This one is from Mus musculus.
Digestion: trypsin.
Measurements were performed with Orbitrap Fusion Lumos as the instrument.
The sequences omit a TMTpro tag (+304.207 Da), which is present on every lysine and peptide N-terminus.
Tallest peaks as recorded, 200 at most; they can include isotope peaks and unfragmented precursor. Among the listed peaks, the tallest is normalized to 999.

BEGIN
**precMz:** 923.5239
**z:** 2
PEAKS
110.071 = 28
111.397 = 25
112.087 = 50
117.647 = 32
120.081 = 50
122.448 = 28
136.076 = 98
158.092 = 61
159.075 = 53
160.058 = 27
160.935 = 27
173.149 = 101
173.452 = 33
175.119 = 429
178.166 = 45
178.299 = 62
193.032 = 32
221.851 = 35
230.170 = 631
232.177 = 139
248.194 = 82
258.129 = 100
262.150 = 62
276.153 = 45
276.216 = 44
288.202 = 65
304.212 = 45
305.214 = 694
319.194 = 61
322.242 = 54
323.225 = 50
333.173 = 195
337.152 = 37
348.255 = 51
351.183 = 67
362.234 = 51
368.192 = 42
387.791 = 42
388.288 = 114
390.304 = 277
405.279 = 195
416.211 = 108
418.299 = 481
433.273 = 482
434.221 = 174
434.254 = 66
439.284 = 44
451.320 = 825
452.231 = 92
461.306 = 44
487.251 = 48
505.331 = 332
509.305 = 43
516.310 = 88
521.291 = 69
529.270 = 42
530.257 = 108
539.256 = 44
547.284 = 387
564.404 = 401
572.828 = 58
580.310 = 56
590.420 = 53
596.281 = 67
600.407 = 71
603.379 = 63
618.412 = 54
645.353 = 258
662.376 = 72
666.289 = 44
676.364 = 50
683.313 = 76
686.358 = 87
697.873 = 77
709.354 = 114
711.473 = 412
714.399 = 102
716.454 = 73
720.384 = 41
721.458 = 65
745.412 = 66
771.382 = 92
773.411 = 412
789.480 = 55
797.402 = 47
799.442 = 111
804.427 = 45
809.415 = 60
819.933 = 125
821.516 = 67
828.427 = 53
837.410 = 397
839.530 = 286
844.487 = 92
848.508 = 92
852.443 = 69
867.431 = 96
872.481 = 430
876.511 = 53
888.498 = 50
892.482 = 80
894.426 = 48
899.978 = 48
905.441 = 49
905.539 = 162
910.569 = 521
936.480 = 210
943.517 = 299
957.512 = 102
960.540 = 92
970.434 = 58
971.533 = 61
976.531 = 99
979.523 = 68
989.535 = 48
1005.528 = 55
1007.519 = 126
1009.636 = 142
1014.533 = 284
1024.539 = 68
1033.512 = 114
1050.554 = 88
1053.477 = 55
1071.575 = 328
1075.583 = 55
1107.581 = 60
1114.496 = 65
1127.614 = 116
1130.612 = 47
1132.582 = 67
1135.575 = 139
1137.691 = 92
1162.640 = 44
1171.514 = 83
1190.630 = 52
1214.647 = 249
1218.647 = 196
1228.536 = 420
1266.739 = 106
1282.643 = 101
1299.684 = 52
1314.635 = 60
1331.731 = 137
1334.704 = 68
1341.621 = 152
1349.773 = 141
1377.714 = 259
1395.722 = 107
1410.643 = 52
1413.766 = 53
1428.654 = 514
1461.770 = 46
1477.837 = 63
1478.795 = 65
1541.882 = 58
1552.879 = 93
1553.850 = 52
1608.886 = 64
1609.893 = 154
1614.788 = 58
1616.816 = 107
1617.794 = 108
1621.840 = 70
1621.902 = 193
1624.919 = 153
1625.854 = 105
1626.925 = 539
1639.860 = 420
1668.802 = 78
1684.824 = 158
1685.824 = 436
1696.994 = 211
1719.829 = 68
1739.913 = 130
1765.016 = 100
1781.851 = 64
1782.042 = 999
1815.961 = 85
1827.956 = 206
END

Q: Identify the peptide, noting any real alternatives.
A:
1. QM[Oxidation]EQVAQFLK [99%]

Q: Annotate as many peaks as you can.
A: 120.081 is imm(F), 305.214 is cleaved tag, 405.279 is a1, 433.273 is b1, 451.320 is y1, 516.310 is b2-CH4SO, 564.404 is y2, 580.310 is b2, 645.353 is b3-CH4SO, 709.354 is b3, 711.473 is y3, 773.411 is b4-CH4SO, 809.415 is a4, 821.516 is y4-H2O, 837.410 is b4, 839.530 is y4, 872.481 is b5-CH4SO, 910.569 is y5, 936.480 is b5, 943.517 is b6-CH4SO, 979.523 is a6, 1007.519 is b6, 1009.636 is y6, 1071.575 is b7-CH4SO, 1107.581 is a7, 1135.575 is b7, 1137.691 is y7, 1218.647 is b8-CH4SO, 1266.739 is y8, 1282.643 is b8, 1331.731 is b9-CH4SO, 1349.773 is y9-CH4SO, 1377.714 is b9-H2O, 1395.722 is b9, 1413.766 is y9

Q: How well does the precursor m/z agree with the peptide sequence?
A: Computed m/z 923.5231, giving +0.9 ppm error.

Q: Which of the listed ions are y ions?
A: y1, y2, y3, y4, y5, y6, y7, y8 and y9.